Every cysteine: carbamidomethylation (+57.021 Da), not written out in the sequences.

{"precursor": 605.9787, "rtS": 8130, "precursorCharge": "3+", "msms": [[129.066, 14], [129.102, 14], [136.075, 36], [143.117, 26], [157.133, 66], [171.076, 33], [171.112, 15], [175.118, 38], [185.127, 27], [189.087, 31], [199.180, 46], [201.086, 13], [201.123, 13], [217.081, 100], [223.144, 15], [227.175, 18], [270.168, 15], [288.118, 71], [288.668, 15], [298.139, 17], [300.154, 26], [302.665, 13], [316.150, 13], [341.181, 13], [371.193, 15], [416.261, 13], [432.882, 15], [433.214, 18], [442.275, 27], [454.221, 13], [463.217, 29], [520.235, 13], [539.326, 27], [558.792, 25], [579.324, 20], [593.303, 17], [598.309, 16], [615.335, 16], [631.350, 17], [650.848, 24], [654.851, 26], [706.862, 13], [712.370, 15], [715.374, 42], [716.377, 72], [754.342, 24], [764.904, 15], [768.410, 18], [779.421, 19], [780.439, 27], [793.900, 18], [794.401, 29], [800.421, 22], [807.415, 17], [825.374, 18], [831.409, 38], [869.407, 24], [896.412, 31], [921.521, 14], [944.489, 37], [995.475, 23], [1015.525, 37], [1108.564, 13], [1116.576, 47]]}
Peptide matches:
1) TDAVEALTALN[+0.9840]HYQIR - almost certain
Formula: C79H126N22O27
Monoisotopic mass: 1814.9163 Da
Intensity explained: 54%
Observed mass: 1814.914 Da
Order not shown by the fragments: T1-D2, Q14-I15
Explained peaks:
b2	217.081
y5	716.377
b3	288.118
internal AL-CO	157.133
y9	1116.576
y12++	715.374
y6	831.409
y1	175.118
y7	944.489
y8	1015.525
immonium Y	136.075
a2	189.087
internal AL	185.127
internal AV-CO	143.117
internal AVE	300.154
y9++	558.792
y11++	650.848
y14++	800.421
y4	579.324
y10++	615.335
y13++	764.904
internal AV	171.112
internal AVEA	371.193
internal EA	201.086
y3	416.261
y12-NH3++	706.862

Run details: This sample is of Homo sapiens origin. Sample details: strain: K562; treatment: none (nuclear proteome); extract: nuclear extract, FASP digest; method: label-free, SAX fractionation; fraction: SAX pH 4. The proteins had been digested by trypsin. Fragmentation method: HCD.